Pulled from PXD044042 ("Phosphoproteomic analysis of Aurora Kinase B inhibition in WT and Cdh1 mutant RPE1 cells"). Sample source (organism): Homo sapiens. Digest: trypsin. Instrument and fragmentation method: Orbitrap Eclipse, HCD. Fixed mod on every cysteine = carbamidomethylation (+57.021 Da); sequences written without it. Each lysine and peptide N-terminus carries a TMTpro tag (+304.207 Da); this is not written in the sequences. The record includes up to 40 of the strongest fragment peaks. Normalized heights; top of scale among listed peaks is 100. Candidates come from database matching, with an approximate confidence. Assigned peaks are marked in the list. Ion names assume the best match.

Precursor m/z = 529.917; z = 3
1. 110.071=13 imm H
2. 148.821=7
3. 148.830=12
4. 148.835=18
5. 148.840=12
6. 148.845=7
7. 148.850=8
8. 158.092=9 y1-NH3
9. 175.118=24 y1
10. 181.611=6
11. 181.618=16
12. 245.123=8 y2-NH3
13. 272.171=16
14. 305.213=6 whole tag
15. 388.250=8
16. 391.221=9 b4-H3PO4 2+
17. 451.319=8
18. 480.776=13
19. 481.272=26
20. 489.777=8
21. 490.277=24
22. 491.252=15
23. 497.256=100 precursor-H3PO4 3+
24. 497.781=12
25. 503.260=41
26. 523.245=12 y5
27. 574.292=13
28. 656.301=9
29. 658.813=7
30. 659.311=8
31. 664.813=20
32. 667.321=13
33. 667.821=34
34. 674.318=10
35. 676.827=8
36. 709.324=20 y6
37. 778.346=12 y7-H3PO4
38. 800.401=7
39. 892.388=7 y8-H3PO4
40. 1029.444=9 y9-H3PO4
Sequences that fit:
1. RHNS[Phospho]WSSSSR (confidence 99%)
Intensity explained: 37%
Bond coverage: 3 of 9
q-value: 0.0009